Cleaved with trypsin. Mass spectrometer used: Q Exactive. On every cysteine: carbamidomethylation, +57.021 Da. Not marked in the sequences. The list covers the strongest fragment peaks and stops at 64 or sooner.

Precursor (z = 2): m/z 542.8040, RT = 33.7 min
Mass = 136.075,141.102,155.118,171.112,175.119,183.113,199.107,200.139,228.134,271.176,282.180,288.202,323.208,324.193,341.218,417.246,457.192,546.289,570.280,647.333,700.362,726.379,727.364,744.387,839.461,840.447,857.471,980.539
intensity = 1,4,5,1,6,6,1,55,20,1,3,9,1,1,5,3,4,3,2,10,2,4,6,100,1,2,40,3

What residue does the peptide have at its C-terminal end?
R, arginine.

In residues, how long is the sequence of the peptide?
It has 9 residues.

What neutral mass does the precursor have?
The m/z less the proton mass (1.00728), all multiplied by 2, is 1083.593 Da.

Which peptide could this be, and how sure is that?
NILPTEELR
Probability: 0.99
Lower-ranked matches: n/a

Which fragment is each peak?
- 175.119: y1
- 288.202: y2
- 417.246: y3
- 546.289: y4
- 647.333: y5
- 744.387: y6
- 857.471: y7
- 228.134: b2
- 341.218: b3
- 271.176: y2-NH3
- 726.379: y6-H2O
- 727.364: y6-NH3
- 839.461: y7-H2O
- 840.447: y7-NH3
- 323.208: b3-H2O
- 324.193: b3-NH3
- 200.139: a2
- 171.112: int PT-CO
- 199.107: int PT
- 457.192: int PTEE
- 570.280: int PTEEL